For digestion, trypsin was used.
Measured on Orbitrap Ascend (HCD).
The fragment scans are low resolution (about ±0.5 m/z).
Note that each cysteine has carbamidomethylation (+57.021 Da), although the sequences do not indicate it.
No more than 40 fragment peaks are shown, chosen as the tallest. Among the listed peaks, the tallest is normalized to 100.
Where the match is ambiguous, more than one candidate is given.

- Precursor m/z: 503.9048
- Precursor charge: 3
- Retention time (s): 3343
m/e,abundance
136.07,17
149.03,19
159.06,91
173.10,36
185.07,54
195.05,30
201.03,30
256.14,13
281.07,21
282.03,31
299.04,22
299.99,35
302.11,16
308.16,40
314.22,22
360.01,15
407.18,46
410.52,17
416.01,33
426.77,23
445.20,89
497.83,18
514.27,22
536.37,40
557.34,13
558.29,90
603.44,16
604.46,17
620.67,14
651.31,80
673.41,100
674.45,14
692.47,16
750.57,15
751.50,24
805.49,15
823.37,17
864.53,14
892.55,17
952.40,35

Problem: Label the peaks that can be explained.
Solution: immonium W 159.06 | y(1) 185.07 | b(2) 195.05 | b(3) 308.16 | y(2) 314.22 | b(4) 407.18 | y(3) 445.20 | b(5) 536.37 | y(4) 558.29 | b(6) 651.31 | y(5) 673.41 | y(5) M+1 674.45 | b(8) 952.40

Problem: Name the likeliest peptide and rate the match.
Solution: HGIVEDWDLMER[Label:13C(6)15N(4)] (prob. 99%)